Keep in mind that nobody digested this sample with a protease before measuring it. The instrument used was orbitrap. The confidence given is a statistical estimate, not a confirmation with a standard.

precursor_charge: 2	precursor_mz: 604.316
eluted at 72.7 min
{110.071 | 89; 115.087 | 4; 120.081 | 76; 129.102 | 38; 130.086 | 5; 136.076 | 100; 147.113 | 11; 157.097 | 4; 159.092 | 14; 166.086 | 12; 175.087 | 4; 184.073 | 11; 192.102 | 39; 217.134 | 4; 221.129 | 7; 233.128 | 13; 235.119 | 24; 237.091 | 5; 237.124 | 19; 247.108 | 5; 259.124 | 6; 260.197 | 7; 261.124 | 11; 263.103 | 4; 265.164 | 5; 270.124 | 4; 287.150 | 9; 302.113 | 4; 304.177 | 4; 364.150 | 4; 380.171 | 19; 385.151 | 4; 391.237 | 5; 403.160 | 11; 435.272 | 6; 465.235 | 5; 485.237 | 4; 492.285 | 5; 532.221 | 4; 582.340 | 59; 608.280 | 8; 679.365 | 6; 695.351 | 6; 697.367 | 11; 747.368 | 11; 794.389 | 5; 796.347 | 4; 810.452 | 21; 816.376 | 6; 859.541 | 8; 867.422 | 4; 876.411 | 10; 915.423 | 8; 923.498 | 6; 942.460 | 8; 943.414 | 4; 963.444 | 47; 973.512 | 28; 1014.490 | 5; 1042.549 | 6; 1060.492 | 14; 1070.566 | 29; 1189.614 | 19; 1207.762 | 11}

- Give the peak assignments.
  110.071 -> imm(H), 120.081 -> imm(F), 136.076 -> imm(Y), 166.086 -> y1, 233.128 -> internal PY-CO, 235.119 -> b2, 261.124 -> internal PY, 263.103 -> internal DF, 304.177 -> internal FR, 380.171 -> b3-H2O, 435.272 -> y3, 465.235 -> b7 2+, 582.340 -> y4, 608.280 -> b5-H2O, 697.367 -> y5, 810.452 -> y6, 973.512 -> y7, 1042.549 -> b8, 1070.566 -> y8

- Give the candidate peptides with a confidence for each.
  HPYIDFRIF [near certain]